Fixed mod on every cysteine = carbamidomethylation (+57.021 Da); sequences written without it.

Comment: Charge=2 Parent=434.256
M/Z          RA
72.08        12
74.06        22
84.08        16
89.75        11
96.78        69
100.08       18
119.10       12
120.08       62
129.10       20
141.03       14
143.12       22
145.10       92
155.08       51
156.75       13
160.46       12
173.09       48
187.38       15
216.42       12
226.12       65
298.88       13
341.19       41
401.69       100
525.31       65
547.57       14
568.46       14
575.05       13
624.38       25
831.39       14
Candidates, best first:
- ATAVAIHGK (very high, 99%)
Formula: C38H66N12O11
Theoretical neutral mass: 866.4974 Da
Bonds covered: 4 of 8
Organism: Escherichia coli
Measured neutral mass: 866.497 Da
Order not shown by the fragments: A1-T2, A5-I6, H7-K9
Annotation:
72.08 immonium V
74.06 immonium T
84.08 immonium K-NH3
129.10 y1-H2O
145.10 a2
155.08 b2-H2O
173.09 b2
226.12 b3-H2O
341.19 y3
525.31 y5
624.38 y6

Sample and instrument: The study's record names Escherichia coli and Bacillus subtilis subsp. subtilis 6051-HGW. Experimental condition: strain: K12; material: cells; medium: M9 minimal medium with glucose; treatment: glucose-2-13C labeling; dose: 0% 13C2 glucose (natural abundance). Enzyme: trypsin. Acquisition details: instrument Q Exactive Plus, fragmentation HCD.